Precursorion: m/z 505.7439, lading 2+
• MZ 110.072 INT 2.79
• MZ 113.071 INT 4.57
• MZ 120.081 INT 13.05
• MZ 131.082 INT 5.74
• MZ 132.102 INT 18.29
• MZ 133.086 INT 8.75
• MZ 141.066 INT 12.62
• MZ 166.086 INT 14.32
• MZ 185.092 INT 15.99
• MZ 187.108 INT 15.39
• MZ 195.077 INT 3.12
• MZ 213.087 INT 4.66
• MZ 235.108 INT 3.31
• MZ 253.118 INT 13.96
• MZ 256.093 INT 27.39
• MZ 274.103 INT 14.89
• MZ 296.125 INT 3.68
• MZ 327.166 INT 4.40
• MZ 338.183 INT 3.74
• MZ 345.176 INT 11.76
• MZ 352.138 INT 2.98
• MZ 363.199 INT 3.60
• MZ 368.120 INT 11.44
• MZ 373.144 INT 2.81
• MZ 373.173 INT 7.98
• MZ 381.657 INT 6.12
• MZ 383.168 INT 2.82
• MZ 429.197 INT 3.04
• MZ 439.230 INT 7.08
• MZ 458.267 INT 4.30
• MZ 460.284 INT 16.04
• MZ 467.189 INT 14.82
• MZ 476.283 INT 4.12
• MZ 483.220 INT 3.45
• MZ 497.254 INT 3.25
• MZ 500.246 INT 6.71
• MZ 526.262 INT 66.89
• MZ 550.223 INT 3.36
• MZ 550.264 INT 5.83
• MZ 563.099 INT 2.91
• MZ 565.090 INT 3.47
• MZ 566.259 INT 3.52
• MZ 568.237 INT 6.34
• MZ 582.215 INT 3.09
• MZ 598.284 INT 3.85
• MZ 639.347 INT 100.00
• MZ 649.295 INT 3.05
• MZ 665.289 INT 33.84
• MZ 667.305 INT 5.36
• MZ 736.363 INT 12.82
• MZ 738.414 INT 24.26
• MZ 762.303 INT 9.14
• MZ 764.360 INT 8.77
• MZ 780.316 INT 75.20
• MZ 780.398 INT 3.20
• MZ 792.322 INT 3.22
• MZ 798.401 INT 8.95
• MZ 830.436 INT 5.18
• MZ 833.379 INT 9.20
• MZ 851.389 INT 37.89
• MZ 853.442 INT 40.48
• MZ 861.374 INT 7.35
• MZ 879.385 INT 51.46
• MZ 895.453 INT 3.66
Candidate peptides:
#1 DPTVHDDVL - 99%
Molecular formula: C43H67N11O17; Mass error: +1.6 ppm; Explained intensity: 38%; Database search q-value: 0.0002; Source protein: DNA-dependent protein kinase catalytic subunit (PRKDC, P78527)
Fragment ions:
• MZ 110.072 INT 2.79 (immonium H)
• MZ 113.071 INT 4.57 (n/a)
• MZ 120.081 INT 13.05 (n/a)
• MZ 131.082 INT 5.74 (n/a)
• MZ 132.102 INT 18.29 (y1)
• MZ 133.086 INT 8.75 (n/a)
• MZ 141.066 INT 12.62 (n/a)
• MZ 166.086 INT 14.32 (n/a)
• MZ 185.092 INT 15.99 (a2)
• MZ 187.108 INT 15.39 (n/a)
• MZ 195.077 INT 3.12 (b2-H2O)
• MZ 213.087 INT 4.66 (b2)
• MZ 235.108 INT 3.31 (n/a)
• MZ 253.118 INT 13.96 (n/a)
• MZ 256.093 INT 27.39 (n/a)
• MZ 274.103 INT 14.89 (n/a)
• MZ 296.125 INT 3.68 (b3-H2O)
• MZ 327.166 INT 4.40 (n/a)
• MZ 338.183 INT 3.74 (n/a)
• MZ 345.176 INT 11.76 (n/a)
• MZ 352.138 INT 2.98 (n/a)
• MZ 363.199 INT 3.60 (n/a)
• MZ 368.120 INT 11.44 (internal HDD)
• MZ 373.144 INT 2.81 (n/a)
• MZ 373.173 INT 7.98 (n/a)
• MZ 381.657 INT 6.12 (b7-H2O²⁺)
• MZ 383.168 INT 2.82 (n/a)
• MZ 429.197 INT 3.04 (n/a)
• MZ 439.230 INT 7.08 (n/a)
• MZ 458.267 INT 4.30 (n/a)
• MZ 460.284 INT 16.04 (n/a)
• MZ 467.189 INT 14.82 (internal VHDD)
• MZ 476.283 INT 4.12 (n/a)
• MZ 483.220 INT 3.45 (n/a)
• MZ 497.254 INT 3.25 (n/a)
• MZ 500.246 INT 6.71 (n/a)
• MZ 526.262 INT 66.89 (n/a)
• MZ 550.223 INT 3.36 (n/a)
• MZ 550.264 INT 5.83 (b5)
• MZ 563.099 INT 2.91 (n/a)
• MZ 565.090 INT 3.47 (n/a)
• MZ 566.259 INT 3.52 (n/a)
• MZ 568.237 INT 6.34 (n/a)
• MZ 582.215 INT 3.09 (n/a)
• MZ 598.284 INT 3.85 (y5)
• MZ 639.347 INT 100.00 (n/a)
• MZ 649.295 INT 3.05 (n/a)
• MZ 665.289 INT 33.84 (b6)
• MZ 667.305 INT 5.36 (n/a)
• MZ 736.363 INT 12.82 (n/a)
• MZ 738.414 INT 24.26 (n/a)
• MZ 762.303 INT 9.14 (b7-H2O)
• MZ 764.360 INT 8.77 (n/a)
• MZ 780.316 INT 75.20 (b7)
• MZ 780.398 INT 3.20 (n/a)
• MZ 792.322 INT 3.22 (n/a)
• MZ 798.401 INT 8.95 (y7)
• MZ 830.436 INT 5.18 (n/a)
• MZ 833.379 INT 9.20 (n/a)
• MZ 851.389 INT 37.89 (a8)
• MZ 853.442 INT 40.48 (n/a)
• MZ 861.374 INT 7.35 (b8-H2O)
• MZ 879.385 INT 51.46 (b8)
• MZ 895.453 INT 3.66 (y8)
Probably co-isolated: GTDVLSTRY/2 at m/z 506.26, with b3 274.10, y2 338.18, b4 373.17, y3 439.23, y4 526.26, y5 639.35, y6 738.41, b8 830.44, y7 853.44

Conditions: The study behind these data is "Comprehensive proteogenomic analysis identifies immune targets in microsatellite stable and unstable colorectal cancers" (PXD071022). The material is from Homo sapiens. Sample details: material: primary tumor tissue (rectum); clinical group: rectum adenocarcinoma; extract: HLA class I peptides (W6/32 immunoprecipitation). There was no protease digestion in this experiment. Data acquired on Orbitrap Ascend.